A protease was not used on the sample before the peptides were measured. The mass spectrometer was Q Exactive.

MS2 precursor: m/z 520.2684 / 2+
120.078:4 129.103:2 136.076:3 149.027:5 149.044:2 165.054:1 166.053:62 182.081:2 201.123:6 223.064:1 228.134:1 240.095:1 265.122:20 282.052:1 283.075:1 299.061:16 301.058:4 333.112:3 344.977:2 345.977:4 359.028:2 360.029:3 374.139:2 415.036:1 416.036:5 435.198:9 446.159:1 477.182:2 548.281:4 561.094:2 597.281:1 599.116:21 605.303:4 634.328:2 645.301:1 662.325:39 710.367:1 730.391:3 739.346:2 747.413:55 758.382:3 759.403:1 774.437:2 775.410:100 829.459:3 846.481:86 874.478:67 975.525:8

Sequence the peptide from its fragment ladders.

A precursor at m/z 520.2684 with charge 2+ means a neutral mass of 1038.522 Da.

b series, N-terminal residue first, counted from a proton (1.007):
b? 435.198: +434.191 = a gap that this step does not resolve
b? 548.281: +113.083 = L/I
b? 605.303: +57.022 = G
b? 662.325: +57.022 = G
b? 775.410: +113.085 = L/I
b? 874.478: +99.068 = V
Delta (MH+ - H2O - last b): 147.04 = M(+15.99)

Partial sequence: (434.191 Da)LGGLVM[Oxidation]. Any L could be I.

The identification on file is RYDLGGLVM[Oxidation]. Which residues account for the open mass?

RYD accounts for the 434.191 gap (calc. 434.191).
Its calculated mass is 1038.517 Da, and the precursor gives 1038.522.

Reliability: 0.99
Identified fragments:
  775.410 b7
  846.481 a8
  874.478 b8
  166.053 y1
  747.413 a7
  662.325 b6
  265.122 y2
  435.198 b3
  201.123 y2-CH4SO
  605.303 b5
  548.281 b4
  136.076 imm(Y)
  758.382 b7-NH3
  634.328 a6
  645.301 b6-NH3
  228.134 internal LGG